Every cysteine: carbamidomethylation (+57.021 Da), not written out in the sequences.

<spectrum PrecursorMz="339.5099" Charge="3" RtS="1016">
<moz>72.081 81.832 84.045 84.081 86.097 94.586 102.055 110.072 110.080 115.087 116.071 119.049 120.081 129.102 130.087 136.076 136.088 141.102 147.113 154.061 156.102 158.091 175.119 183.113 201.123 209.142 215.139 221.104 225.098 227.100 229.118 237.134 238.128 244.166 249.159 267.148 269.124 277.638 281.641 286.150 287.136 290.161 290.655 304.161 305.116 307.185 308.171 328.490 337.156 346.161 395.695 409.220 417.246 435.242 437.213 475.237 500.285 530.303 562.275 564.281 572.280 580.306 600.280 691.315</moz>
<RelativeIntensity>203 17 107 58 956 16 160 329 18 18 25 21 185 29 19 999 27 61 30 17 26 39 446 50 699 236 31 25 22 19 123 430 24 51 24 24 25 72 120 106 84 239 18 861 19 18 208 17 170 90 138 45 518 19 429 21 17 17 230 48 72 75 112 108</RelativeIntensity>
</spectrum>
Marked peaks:
175.119 → y1
304.161 → y2
417.246 → y3
580.306 → y4
290.655 → y4^2+
237.134 → b2
308.171 → b3
437.213 → b4
600.280 → b5
158.091 → y1-NH3
286.150 → y2-H2O
287.136 → y2-NH3
290.161 → b3-H2O
209.142 → a2
409.220 → a4
572.280 → a5
72.081 → immonium V
84.045 → immonium E-H2O
86.097 → immonium L/I
102.055 → immonium E
110.072 → immonium H
136.076 → immonium Y
Call: HVAEYIER (prob. 0.99)
Modified residues: none; Elemental formula: C45H69N13O14; Calculated monoisotopic mass: 1015.5087 Da; Cleavages seen: 6 of 7; Protein's organism: Psylliodes chrysocephalus; Precursor neutral mass: 1015.508 Da; Order not shown by the fragments: H1-V2

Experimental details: Material from Psylliodes chrysocephalus was analysed. Recorded for this sample: material: whole body, adult females (pool of 4). Proteins were subjected to digestion with trypsin. Data were collected with HCD fragmentation on Q Exactive.